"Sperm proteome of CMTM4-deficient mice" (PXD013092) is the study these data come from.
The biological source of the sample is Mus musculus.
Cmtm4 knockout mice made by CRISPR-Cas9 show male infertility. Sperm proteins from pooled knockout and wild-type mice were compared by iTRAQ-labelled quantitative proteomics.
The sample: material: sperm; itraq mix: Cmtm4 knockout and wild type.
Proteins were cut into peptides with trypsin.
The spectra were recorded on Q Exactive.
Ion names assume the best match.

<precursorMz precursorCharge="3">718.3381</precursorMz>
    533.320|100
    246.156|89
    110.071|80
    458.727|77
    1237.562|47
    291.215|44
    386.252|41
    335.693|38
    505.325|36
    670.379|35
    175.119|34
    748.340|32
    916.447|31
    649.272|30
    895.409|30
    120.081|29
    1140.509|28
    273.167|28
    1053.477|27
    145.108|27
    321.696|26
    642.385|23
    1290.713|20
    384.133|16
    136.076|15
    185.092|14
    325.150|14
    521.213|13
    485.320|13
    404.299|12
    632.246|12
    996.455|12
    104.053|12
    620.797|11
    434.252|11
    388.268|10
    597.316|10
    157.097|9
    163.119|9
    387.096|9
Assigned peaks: y1 +R (175.119) | y2 +A (246.156) | y4 +C[Carbamidomethyl]D (521.213) | y5 +Q (649.272) | y6 +V (748.340) | y7 +F (895.409) | y8 +T (996.455) | y9 +G (1053.477) | y10 +S (1140.509) | y11 +P (1237.562) | b1 +[iTRAQ4plex]-Q (273.167) | b2 +L (386.252) | b3 +F (533.320) | b4 +H (670.379) | b4^2+ (335.693) | b6 +MD (916.447) | b6^2+ (458.727) | y5-NH3 (632.246) | b10-H2O^2+ (620.797) | a3 (505.325) | a4 (642.385) | internal-PS-CO (157.097) | internal-PS (185.092) | internal-HMD (384.133) | imm(M) (104.053) | imm(H) (110.071) | imm(F) (120.081) | intact tag (145.108)
Peptide call: [iTRAQ4plex]-QLFHMDPSGTFVQC[Carbamidomethyl]DAR
Confidence: 99%
Mods: an iTRAQ 4-plex tag on the N-terminus and carbamidomethylation on C14; Monoisotopic mass: 2151.9952 Da; Mass error: -1.3 ppm; Explained intensity: 83%; Bond coverage: 14 of 16; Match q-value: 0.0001; Protein's organism: Mus musculus; Neutral mass: 2151.992 Da; Stretches of unproven order: M5-D6, C14-D15